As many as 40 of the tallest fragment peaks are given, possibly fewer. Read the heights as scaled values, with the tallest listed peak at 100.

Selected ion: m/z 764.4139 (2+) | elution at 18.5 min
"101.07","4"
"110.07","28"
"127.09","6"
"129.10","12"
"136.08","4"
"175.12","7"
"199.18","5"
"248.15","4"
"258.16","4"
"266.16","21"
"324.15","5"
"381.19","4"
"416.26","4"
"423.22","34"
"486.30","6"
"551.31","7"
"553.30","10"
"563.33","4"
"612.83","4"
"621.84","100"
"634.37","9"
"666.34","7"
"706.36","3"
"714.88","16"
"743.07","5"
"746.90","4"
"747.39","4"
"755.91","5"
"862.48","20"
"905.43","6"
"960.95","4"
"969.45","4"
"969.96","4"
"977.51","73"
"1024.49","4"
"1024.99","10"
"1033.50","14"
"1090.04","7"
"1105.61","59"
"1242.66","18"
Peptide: VWHKDVEAFAVAR
Assignment confidence: confident, 99%
Intensity explained: 80%; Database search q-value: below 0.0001; Protein match: ModE family transcriptional regulator (C3Y92_01160, A0A4P6HJE9); Order not shown by the fragments: V6-E7, A10-A12
Annotated peaks: 110.07: imm H, 175.12: y1, 258.16: a2, 266.16: internal HK, 324.15: internal WH, 381.19: internal HKD, 416.26: y4, 423.22: b3, 551.31: b4, 553.30: y10 2+, 563.33: y5, 612.83: y11-H2O 2+, 621.84: y11 2+, 634.37: y6, 666.34: b5, 706.36: y12-NH3 2+, 714.88: y12 2+, 747.39: b6-H2O, 862.48: y8, 977.51: y9, 1105.61: y10, 1242.66: y11

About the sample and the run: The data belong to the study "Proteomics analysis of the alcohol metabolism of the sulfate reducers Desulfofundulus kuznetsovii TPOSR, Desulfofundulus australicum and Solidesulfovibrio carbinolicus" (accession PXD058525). Mid-exponential cells pelleted, sonicated, reduced (DTT), urea-denatured, acrylamide-alkylated, protein aggregation capture on magnetic beads, on-bead trypsin digestion, C8 cleanup; label-free nLC-MS/MS on Orbitrap Exploris 480. Sample details: material: cells; genotype: wild type; treatment: electron donor: ethanol; dose: 20 mM; medium: sulfate basal medium with cobalt and vitamin B12; time: mid-exponential phase. Cleaved with trypsin. MS/MS on Orbitrap Exploris 480, fragmentation by HCD.